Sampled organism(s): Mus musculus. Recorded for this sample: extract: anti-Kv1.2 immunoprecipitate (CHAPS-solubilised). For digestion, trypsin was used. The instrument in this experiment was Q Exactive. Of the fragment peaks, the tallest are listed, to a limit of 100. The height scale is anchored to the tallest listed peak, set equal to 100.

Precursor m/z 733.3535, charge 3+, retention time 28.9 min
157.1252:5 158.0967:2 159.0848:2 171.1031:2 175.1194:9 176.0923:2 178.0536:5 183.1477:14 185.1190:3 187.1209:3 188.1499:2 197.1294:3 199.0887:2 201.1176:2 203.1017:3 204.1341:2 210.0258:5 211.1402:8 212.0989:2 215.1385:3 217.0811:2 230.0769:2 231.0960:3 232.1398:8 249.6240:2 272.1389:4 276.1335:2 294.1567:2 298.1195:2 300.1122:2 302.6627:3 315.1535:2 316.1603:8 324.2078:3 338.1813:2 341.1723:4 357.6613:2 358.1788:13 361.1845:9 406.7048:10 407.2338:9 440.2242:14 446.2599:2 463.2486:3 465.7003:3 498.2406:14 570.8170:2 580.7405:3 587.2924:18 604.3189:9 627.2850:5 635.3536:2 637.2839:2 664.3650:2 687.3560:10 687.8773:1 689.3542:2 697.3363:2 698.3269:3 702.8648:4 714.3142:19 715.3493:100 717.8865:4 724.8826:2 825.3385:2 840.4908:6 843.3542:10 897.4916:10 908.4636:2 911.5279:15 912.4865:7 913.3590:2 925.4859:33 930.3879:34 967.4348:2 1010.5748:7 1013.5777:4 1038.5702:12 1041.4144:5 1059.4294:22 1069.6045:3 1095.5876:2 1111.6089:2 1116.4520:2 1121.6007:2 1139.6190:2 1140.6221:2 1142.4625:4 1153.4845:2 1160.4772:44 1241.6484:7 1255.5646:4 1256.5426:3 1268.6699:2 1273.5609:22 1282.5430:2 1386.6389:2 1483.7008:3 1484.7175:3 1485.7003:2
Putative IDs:
1. (+57.02)-RPEFQPLLTESESEHGER, probability 70%
Assigned peaks: 715.3493 -> b5, 1160.4772 -> y10, 930.3879 -> y8, 925.4859 -> b7, 1273.5609 -> y11, 1059.4294 -> y9, 714.3142 -> y6, 587.2924 -> b4, 498.2406 -> y4, 440.2242 -> b3, 358.1788 -> b5²⁺, 1038.5702 -> b8, 687.3560 -> a5, 897.4916 -> a7, 843.3542 -> y7, 406.7048 -> b6²⁺, 361.1845 -> y3, 175.1194 -> y1, 1010.5748 -> a8, 1041.4144 -> y9-H2O, 627.2850 -> y5, 1142.4625 -> y10-H2O, 1483.7008 -> y13, 1256.5426 -> y11-NH3, 231.0960 -> TE internal, 465.7003 -> y8²⁺, 463.2486 -> b7²⁺, 698.3269 -> b5-NH3, 580.7405 -> y10²⁺, 197.1294 -> LT-H2O internal, 215.1385 -> LT internal, 203.1017 -> TE-CO internal, 1140.6221 -> b9+i, 908.4636 -> b7-NH3, 1139.6190 -> b9, 249.6240 -> y4²⁺, 1386.6389 -> y12, 276.1335 -> FQ internal, 1268.6699 -> b10, 1121.6007 -> b9-H2O, 637.2839 -> y11²⁺, 913.3590 -> y8-NH3, 357.6613 -> y6²⁺, 217.0811 -> ES internal, 697.3363 -> b5-H2O, 825.3385 -> y7-H2O, 294.1567 -> b2-NH3